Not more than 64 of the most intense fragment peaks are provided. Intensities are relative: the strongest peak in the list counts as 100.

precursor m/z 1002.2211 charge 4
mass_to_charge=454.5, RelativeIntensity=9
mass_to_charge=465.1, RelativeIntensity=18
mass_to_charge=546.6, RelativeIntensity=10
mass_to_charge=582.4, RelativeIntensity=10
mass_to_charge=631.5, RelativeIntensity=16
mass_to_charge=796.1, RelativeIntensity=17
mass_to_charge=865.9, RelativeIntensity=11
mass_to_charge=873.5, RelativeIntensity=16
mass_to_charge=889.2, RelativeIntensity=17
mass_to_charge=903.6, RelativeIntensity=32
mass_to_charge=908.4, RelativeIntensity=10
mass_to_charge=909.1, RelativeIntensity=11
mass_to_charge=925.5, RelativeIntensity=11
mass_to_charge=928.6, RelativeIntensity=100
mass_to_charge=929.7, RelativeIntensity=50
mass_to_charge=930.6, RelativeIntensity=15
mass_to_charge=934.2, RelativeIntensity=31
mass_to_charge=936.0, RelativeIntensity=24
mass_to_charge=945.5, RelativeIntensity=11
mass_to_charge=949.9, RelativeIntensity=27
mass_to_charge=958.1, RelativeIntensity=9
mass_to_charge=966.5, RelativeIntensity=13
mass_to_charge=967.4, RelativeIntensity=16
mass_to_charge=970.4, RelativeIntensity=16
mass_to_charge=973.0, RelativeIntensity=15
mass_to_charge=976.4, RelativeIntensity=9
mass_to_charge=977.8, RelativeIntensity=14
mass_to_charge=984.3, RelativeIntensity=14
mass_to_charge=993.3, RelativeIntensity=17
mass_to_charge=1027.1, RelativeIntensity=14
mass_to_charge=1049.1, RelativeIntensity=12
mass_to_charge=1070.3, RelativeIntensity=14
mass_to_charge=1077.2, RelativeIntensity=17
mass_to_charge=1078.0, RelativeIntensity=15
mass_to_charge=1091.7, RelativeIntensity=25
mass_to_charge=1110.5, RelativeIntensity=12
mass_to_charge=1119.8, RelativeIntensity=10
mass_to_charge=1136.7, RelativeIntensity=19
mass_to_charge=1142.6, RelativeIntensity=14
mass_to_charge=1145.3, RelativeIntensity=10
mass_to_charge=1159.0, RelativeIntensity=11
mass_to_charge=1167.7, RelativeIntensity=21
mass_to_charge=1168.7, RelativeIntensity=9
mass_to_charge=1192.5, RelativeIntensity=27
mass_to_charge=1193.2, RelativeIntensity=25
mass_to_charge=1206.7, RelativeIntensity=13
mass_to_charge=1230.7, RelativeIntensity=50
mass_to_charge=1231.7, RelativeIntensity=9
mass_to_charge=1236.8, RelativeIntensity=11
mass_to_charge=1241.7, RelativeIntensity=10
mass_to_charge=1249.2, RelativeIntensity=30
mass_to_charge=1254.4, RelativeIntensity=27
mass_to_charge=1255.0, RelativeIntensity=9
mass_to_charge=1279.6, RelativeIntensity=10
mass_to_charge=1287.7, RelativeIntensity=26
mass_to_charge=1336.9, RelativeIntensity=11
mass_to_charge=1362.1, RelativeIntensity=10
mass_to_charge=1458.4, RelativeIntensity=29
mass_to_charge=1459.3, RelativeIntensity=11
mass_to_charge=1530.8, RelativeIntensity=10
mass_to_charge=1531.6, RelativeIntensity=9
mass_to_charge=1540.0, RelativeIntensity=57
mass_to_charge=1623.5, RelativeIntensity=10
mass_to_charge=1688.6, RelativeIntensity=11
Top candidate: LGGIIQPNDGNC[Propionamide]HLSPDGMYTESSNQDYPSISQVAVK
P(correct): 30%
Next best: none found
Peak assignments: y6 631.5, y9 928.6, y9^2 465.1, y10 1091.7, y10^2 546.6, y11 1206.7, b5 454.5, b6 582.4, b9 908.4, b15^2 796.1, b20^2 1078.0, b22^2 1192.5, b25^2 1336.9, b27^2 1458.4, b28^2 1540.0, b31^2 1688.6, b28-18^2 1530.8, b24^2 or y35^3 1279.6, y9 M+1 929.7

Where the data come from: Organism of origin: Magallana gigas. Conditions of this sample: material: gill mitochondria; extract: phosphoprotein-enriched mitochondrial proteins. The peptides come from proteins digested with trypsin. Fragment masses are of low resolution, good to about 0.5 m/z.